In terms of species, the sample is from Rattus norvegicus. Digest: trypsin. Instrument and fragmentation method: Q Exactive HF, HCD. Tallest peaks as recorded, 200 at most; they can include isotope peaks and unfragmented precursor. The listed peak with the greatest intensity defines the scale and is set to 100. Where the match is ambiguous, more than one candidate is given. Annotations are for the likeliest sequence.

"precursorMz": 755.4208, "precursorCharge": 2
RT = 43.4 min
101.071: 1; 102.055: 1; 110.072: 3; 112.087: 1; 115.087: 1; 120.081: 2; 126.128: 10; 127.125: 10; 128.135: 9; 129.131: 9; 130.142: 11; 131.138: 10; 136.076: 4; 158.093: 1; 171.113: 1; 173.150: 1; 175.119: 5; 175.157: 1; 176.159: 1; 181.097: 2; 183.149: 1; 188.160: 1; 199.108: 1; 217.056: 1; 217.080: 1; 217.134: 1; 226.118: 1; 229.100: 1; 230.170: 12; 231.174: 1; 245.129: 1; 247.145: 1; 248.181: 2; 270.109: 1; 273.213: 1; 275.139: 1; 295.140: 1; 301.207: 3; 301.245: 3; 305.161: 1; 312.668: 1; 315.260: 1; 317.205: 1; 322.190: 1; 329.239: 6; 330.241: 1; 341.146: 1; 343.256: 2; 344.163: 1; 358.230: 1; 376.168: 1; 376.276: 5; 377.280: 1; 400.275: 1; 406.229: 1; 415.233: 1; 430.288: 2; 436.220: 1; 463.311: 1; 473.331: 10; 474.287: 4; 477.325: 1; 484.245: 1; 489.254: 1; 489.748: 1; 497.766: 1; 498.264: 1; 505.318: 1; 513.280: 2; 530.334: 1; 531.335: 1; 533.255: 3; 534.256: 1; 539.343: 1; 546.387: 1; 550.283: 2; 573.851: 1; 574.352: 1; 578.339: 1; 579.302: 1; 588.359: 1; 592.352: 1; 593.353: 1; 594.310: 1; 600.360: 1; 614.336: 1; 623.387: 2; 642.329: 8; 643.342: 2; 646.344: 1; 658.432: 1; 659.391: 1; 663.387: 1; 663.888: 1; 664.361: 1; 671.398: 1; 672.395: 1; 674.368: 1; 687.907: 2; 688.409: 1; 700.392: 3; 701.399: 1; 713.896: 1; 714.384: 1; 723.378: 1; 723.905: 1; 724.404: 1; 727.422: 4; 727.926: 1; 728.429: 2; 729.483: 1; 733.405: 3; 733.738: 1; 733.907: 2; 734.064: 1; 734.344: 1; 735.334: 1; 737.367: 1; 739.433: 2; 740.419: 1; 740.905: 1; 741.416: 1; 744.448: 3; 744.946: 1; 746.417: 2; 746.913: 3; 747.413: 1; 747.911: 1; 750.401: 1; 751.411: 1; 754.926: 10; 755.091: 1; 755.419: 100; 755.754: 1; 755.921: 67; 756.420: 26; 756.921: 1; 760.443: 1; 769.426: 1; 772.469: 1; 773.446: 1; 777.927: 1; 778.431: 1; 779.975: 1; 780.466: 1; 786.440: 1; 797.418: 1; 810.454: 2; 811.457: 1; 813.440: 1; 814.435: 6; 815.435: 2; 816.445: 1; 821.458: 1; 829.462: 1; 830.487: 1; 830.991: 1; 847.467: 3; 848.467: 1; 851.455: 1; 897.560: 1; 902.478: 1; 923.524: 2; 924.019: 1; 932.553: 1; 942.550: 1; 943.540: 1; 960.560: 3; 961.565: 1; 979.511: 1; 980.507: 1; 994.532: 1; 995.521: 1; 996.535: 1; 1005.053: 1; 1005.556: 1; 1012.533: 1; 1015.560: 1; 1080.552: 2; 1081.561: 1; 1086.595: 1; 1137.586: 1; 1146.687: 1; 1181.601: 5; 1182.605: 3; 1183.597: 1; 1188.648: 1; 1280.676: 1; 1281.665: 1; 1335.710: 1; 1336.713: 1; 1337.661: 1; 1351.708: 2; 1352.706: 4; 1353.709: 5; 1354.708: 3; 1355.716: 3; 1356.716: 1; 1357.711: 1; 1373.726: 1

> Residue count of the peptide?
The peptide is 11 residues long.

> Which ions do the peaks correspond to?
175.119 → y1 +R
322.190 → y2 +F
550.283 → y4 +PM
750.401 → y6 +SL
851.455 → y7 +T
979.511 → y8 +Q
1080.552 → y9 +T
1181.601 → y10 +T
329.239 → b1 +[TMT6plex]-V
430.288 → b2 +T
531.335 → b3 +T
659.391 → b4 +Q
760.443 → b5 +T
847.467 → b6 +S
960.560 → b7 +L
1188.648 → b9 +PM
1335.710 → b10 +F
158.093 → y1-NH3
305.161 → y2-NH3
533.255 → y4-NH3
646.344 → y5-NH3
829.462 → b6-H2O
942.550 → b7-H2O
943.540 → b7-NH3
301.245 → a1
746.417 → prec-H2O²⁺
746.913 → prec-NH3²⁺
755.419 → prec²⁺
376.168 → internal PMF
489.254 → internal LPMF
101.071 → imm(Q)
112.087 → imm(R-NH3)
120.081 → imm(F)
230.170 → whole tag
126.128 → reporter
127.125 → reporter
128.135 → reporter
129.131 → reporter
130.142 → reporter
131.138 → reporter
231.174 → whole tag iso1
330.241 → b1 iso1
534.256 → y4-NH3 iso1
747.413 → prec-NH3²⁺ iso1
747.911 → prec-NH3²⁺ iso2
751.411 → y6 iso1
755.921 → prec²⁺ iso1
756.420 → prec²⁺ iso2
756.921 → prec²⁺ iso3
848.467 → b6 iso1
961.565 → b7 iso1
980.507 → y8 iso1
1081.561 → y9 iso1
1182.605 → y10 iso1
1336.713 → b10 iso1

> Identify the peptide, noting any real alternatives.
[TMT6plex]-VTTQTSLPMFR, probability 0.99
Further peaks fit a co-eluting peptide: [TMT6plex]-LMPENPTYGETAIEVSNK[TMT6plex]DPK[TMT6plex], 4+, precursor 755.91. Ions: y1 376.276, y2 473.331, y3 588.359, b4 700.392, b5 814.435, b7 1012.533, y6 1146.687